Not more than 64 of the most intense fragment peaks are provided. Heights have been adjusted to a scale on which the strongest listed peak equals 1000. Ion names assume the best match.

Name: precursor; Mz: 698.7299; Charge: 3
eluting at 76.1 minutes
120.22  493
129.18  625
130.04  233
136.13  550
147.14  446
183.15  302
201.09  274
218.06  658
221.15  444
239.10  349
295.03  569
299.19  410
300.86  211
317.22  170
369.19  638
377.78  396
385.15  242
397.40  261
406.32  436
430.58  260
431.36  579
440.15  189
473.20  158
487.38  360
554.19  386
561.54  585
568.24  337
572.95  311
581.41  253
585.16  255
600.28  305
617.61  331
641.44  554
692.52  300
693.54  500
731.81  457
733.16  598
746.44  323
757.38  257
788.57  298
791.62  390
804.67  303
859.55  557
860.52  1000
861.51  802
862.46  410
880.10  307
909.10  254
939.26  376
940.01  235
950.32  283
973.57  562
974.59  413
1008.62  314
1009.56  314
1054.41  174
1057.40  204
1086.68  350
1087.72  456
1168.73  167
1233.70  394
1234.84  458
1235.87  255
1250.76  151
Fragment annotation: 147.14 [y1 +K], 218.06 [y2 +A], 317.22 [y3 +V], 1008.62 [y9], 561.54 [y10^2+ +L], 1234.84 [y11 +L], 568.24 [b5], 860.52 [b7 +YE], 973.57 [b8 +L], 487.38 [b8^2+], 1086.68 [b9 +L], 1233.70 [b10 +F], 617.61 [b10^2+], 939.26 [b16^2+], 129.18 [y1-H2O], 201.09 [y2-NH3], 299.19 [y3-H2O], 120.22 [imm. F], 136.13 [imm. Y], 1235.87 [y11 iso1]
Top hit: NRIAIYELLFKEGVMVAK - very high, 99%
Modified residues: none | Chemical formula: C97H160N24O25S | Calculated mass: 2093.1707 Da | Share of listed intensity explained: 37% | Bond coverage: 8 of 17 | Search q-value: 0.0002 | Neutral mass: 2093.168 Da | Order not fixed by the main ion series: N1-I5, Y6-E7, K11-M15

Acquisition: organism=Mus musculus. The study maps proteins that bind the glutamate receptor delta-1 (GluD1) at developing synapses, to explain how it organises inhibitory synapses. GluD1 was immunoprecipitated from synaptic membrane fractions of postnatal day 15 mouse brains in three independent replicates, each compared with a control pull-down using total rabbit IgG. Experimental condition: strain: Swiss; material: brain synaptic membrane fraction; time: postnatal day 15; extract: immunoprecipitation, on-bead tryptic digest. Digestion enzyme: trypsin. Mass spectrometer Orbitrap Fusion Lumos, fragmentation HCD. Low-resolution MS/MS; allow 0.5 m/z on fragment masses.